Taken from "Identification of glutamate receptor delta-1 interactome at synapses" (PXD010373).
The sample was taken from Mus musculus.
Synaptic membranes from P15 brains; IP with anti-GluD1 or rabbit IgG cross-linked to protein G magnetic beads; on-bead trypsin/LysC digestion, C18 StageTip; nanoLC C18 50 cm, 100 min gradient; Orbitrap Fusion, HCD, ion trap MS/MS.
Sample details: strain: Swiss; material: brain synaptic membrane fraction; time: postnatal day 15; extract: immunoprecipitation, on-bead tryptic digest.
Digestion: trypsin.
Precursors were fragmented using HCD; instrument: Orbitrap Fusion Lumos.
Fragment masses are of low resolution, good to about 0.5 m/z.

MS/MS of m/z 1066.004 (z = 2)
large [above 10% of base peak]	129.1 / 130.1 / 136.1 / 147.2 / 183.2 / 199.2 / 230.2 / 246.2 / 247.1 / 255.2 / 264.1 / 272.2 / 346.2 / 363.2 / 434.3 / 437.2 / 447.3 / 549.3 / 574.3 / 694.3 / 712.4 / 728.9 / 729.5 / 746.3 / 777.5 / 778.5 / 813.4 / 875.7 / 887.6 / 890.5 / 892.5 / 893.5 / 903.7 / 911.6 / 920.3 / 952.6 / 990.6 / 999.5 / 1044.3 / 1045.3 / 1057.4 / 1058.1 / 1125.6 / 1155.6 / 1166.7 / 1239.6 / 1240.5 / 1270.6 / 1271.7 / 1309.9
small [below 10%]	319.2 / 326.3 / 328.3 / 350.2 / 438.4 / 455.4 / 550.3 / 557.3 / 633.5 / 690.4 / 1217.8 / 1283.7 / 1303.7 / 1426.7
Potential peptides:
1. (+42.01)-SYGPLDMYRNPGPSGPQPR (0.90)
Modified residues: acetylation on the N-terminus
Formula: C93H139N27O29S
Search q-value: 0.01
Protein match: Syntaxin-12 (Stx12, Q9ER00)
Measured neutral mass: 2129.993 Da
Interpreted peaks: 136.1 immonium Y | 255.2 y2-NH3 | 272.2 y2 | 350.2 b3 | 447.3 b4 | 728.9 y13 2+ | 777.5 y8-H2O or y14-H2O 2+ | 892.5 y9 | 893.5 y9 13C | 1057.4 parent-H2O 2+ | 1125.6 b9 | 1239.6 b10